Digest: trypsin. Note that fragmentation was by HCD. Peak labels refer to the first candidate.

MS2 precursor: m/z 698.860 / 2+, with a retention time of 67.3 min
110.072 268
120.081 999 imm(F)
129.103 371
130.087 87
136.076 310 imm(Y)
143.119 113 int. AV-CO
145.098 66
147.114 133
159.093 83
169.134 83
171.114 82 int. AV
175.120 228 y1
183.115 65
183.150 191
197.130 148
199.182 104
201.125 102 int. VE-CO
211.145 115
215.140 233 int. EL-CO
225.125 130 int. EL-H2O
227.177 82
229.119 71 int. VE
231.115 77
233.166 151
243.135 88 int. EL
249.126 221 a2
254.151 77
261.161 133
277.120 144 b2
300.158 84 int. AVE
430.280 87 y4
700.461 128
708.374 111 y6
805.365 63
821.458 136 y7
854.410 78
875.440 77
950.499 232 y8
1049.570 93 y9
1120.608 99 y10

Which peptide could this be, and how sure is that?
EFAVELYDALAR (confidence 0.99)

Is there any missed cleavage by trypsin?
Missed cleavages: none.

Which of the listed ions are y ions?
y1, y4, y6, y7, y8, y9 and y10.

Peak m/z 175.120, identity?
m/z 175.120 is y1: the last residue (R), charge 1+.

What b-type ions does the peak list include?
b2.